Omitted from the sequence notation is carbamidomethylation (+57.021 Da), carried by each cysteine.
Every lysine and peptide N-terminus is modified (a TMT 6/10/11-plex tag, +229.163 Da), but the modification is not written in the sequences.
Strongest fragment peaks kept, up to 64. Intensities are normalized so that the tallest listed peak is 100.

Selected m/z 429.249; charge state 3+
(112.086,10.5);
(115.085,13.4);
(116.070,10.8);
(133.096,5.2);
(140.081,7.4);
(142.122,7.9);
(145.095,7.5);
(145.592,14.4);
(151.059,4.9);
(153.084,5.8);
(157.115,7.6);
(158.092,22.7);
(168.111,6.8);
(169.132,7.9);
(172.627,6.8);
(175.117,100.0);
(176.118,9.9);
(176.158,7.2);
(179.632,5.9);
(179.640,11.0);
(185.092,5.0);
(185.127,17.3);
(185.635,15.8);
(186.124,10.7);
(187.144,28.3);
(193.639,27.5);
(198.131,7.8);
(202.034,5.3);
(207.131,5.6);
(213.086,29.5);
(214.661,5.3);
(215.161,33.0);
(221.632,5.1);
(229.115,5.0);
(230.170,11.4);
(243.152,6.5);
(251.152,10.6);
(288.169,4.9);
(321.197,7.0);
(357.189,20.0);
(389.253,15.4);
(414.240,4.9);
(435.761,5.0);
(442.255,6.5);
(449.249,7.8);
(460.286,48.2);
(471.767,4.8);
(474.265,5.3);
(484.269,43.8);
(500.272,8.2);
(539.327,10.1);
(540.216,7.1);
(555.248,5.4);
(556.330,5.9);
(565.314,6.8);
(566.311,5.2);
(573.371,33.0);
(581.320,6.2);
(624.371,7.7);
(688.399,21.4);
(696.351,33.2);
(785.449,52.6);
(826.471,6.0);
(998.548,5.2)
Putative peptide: RDPDLATLR
Reliability: confident, 99%
PTMs: only the fixed ones
Chemical formula: C52[13C]4H97N16[15N]O17
Calculated monoisotopic mass: 1284.7353 Da
Bonds covered: 8 of 8
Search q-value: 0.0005
Observed mass: 1284.725 Da
Order not shown by the fragments: none
Peak annotations: 175.117: y1 | 389.253: y3 | 460.286: y4 | 573.371: y5 | 688.399: y6 | 785.449: y7 | 193.639: b1(2+) | 251.152: b2(2+) | 357.189: b4(2+) | 826.471: b5 | 449.249: b6(2+) | 998.548: b7 | 158.092: y1-17 | 186.124: y3-18(2+) | 484.269: b2-17 | 581.320: b3-17 | 696.351: b4-17 | 185.092: int(DP-28) | 185.127: int(LA) | 213.086: int(DP) | 112.086: imm(R-17) | 230.170: intact tag

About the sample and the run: EVs isolated from culture medium; proteins extracted with an exosome protein kit, reduced with DTT, alkylated with iodoacetamide, trypsin digested, C18 desalted, TMT labelled, HPLC fractionated, LC-MS/MS, MaxQuant. The sample: organism: Haematococcus pluvialis; material: extracellular vesicles from culture medium; treatment: high light (350 µmol/m2/s) and sodium acetate (45 mM) stress; extract: exosome protein extraction kit, tryptic peptides; method: TMT labelling, HPLC fractionation, LC-MS/MS. For digestion, trypsin was used.